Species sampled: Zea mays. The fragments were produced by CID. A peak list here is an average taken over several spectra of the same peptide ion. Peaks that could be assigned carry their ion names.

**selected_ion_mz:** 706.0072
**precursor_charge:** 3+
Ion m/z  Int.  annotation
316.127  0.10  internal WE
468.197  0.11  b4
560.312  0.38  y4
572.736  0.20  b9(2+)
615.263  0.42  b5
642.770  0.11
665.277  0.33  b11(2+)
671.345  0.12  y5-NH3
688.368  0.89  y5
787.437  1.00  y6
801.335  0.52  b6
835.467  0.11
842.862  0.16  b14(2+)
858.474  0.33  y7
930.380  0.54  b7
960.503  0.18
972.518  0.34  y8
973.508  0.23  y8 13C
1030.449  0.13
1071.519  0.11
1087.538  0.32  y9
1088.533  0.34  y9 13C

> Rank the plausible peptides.
GHC(+57.02)IFWEVDNAVQQWVK 99%